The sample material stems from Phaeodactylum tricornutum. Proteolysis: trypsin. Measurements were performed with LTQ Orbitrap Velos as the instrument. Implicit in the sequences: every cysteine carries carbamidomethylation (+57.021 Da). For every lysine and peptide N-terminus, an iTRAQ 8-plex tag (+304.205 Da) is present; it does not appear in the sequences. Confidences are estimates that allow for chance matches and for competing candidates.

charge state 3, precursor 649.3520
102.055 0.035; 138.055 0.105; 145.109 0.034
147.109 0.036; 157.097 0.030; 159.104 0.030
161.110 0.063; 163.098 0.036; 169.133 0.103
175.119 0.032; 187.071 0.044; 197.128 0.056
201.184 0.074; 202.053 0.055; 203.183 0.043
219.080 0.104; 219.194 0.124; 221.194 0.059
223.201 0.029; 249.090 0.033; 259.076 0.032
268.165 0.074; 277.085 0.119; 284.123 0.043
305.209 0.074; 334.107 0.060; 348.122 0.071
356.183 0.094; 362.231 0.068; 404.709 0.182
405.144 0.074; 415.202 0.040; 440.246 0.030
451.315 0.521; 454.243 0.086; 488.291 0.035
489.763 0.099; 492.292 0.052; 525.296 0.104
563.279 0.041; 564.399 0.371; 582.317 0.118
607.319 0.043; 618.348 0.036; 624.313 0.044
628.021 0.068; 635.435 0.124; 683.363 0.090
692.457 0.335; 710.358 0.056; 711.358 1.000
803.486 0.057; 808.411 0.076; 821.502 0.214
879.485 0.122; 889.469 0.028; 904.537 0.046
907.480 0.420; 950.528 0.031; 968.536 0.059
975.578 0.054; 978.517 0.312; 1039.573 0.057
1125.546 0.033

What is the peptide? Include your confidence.
GYGEPVAM[Oxidation]EGALK
Assignment confidence: 99%
Alternative assignments: none

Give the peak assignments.
711.358 [b4] | 451.315 [y1] | 907.480 [b6] | 564.399 [y2] | 692.457 [y4] | 978.517 [b7] | 821.502 [y5] | 635.435 [y3] | 879.485 [a6] | 277.085 [internal-M[Oxidation]E] | 582.317 [b3] | 219.080 [internal-AM[Oxidation]] | 525.296 [b2] | 169.133 [internal-PV-28] | 683.363 [a4] | 808.411 [b5] | 268.165 [internal-PVA] | 305.209 [tag ion] | 405.144 [internal-AM[Oxidation]EG] | 348.122 [internal-AM[Oxidation]E] | 362.231 [b1] | 628.021 [prec-64^3] | 334.107 [internal-M[Oxidation]EG] | 968.536 [y6] | 1039.573 [y7] | 803.486 [y5-18] | 197.128 [internal-PV] | 975.578 [y7-64] | 904.537 [y6-64] | 187.071 [internal-GE] | 284.123 [internal-GEP] | 415.202 [internal-PVAM[Oxidation]] | 618.348 [y9^2] | 102.055 [imm(E)] | 249.090 [internal-M[Oxidation]E-28] | 1125.546 [b8] | 259.076 [internal-M[Oxidation]E-18] | 950.528 [y6-18] | 889.469 [b6-18]

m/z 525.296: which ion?
At m/z 525.296 the ion is b2, which denotes the first 2 residues (GY), charge 1+.

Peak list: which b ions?
b1, b2, b3, b4, b5, b6, b7 and b8.

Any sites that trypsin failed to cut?
Zero missed sites.